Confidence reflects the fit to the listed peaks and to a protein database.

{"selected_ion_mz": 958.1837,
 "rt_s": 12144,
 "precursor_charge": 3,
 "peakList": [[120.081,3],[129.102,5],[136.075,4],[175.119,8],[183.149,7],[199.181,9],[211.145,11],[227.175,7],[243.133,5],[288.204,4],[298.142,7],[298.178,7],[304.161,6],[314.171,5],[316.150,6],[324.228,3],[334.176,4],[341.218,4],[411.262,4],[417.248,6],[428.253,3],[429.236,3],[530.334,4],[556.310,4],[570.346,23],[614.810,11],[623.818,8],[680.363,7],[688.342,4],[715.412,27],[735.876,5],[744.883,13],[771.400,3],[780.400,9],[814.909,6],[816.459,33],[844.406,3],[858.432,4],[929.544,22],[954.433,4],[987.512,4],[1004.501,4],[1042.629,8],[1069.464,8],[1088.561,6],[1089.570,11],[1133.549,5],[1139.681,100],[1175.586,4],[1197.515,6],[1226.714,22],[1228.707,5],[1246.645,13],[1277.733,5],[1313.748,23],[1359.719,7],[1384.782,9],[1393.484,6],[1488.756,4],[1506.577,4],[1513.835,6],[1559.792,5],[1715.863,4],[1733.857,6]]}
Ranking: {"ILNSQSSKETSALEASSPLLTGQILER": "99%"}
Theoretical neutral mass: 2871.5189 Da
Precursor mass error: +3.6 ppm
Peak identities: 1139.681 [y10], 816.459 [y7], 715.412 [y6], 1313.748 [y12], 570.346 [y10^2], 929.544 [y8], 1226.714 [y11], 744.883 [b14^2], 614.810 [b12-18^2], 211.145 [int(PL)], 780.400 [b15^2], 1384.782 [y13], 199.181 [a2], 175.119 [y1], 1042.629 [y9], 623.818 [b12^2], 680.363 [b13^2], 1359.719 [b13], 183.149 [int(PL-28)], 227.175 [b2], 298.178 [int(SPL)], 417.248 [y3], 1513.835 [y14], 1733.857 [b17], 814.909 [b16-18^2], 1088.561 [b10], 304.161 [y2], 314.171 [int(ALE)], 243.133 [int(LE)], 1559.792 [b15], 735.876 [b14-18^2], 341.218 [b3], 858.432 [b17-18^2], 411.262 [int(SPLL)], 530.334 [y4], 1488.756 [b14], 556.310 [b5], 987.512 [b9], 1175.586 [b11], 1715.863 [b17-18], 771.400 [b15-18^2], 324.228 [int(PLL)], 428.253 [b4]

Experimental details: Species: Homo sapiens. Sample conditions: strain: HCC1937; material: cells; extract: HLA class I bound peptides (immunoprecipitation); method: Q Exactive. Fragmentation | HCD.